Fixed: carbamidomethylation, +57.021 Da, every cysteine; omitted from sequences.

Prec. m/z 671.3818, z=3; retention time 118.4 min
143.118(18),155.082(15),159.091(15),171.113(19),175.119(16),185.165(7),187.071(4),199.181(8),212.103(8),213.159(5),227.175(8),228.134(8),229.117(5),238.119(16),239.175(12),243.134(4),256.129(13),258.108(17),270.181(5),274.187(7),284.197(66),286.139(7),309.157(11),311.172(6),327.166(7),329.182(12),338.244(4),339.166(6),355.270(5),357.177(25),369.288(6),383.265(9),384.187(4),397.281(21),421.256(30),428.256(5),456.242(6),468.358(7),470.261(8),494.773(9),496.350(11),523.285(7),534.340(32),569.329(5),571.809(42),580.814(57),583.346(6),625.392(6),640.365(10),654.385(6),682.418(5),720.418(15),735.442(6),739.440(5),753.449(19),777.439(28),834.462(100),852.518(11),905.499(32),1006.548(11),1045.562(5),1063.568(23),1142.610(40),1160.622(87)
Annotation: 143.12 [a2+] | 155.08 [internal PG] | 159.09 [W immonium] | 171.11 [b2+] | 175.12 [y1+] | 185.17 [internal LV-CO] | 187.07 [internal EG] | 199.18 [internal LL-CO] | 213.16 [internal LV] | 227.18 [internal LL] | 228.13 [internal GAV] | 229.12 [internal VE] | 238.12 [internal PGT-H2O] | 256.13 [internal PGT] | 258.11 [internal EGA] | 274.19 [y2+] | 284.20 [b3+] | 286.14 [internal VEG] | 327.17 [internal PGTA] | 357.18 [internal VEGA] | 369.29 [a4+] | 384.19 [internal PGTAG] | 397.28 [b4+] | 421.26 [y3+] | 468.36 [a5+] | 494.77 [y9-H2O++] | 496.35 [b5+] | 523.29 [y10-H2O++] | 534.34 [y4+] | 571.81 [y11-H2O++] | 580.81 [y11++] | 625.39 [b6+] | 682.42 [b7+] | 720.42 [y5+] | 735.44 [b8-H2O+] | 753.45 [b8+] | 777.44 [y6+] | 834.46 [y7+] | 852.52 [b9+] | 905.50 [y8+] | 1006.55 [y9+] | 1045.56 [y10-H2O+] | 1063.57 [y10+] | 1142.61 [y11-H2O+] | 1160.62 [y11+]
Plausible peptides:
- GLLLVEGAVPGTAGGWIFVR (high)
PTMs: none; Calculated monoisotopic mass: 2011.1255 Da; Error: -0.9 ppm; Bond coverage: 18 of 19; Neutral mass: 2011.124 Da; Stretches of unproven order: G1-L2

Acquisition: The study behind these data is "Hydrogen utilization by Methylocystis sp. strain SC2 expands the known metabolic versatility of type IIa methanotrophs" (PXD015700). Organism(s): Methylocystis hydrogenophila. Cell pellets lysed by sonication in 2% sodium deoxycholate with TCEP at 95 °C, alkylated with iodoacetamide, digested with LysC and trypsin, SDC removed with TFA, C18 desalted; label-free LC-MS/MS on Q Exactive. The protein sample was treated with trypsin for digestion. Which instrument? Q Exactive.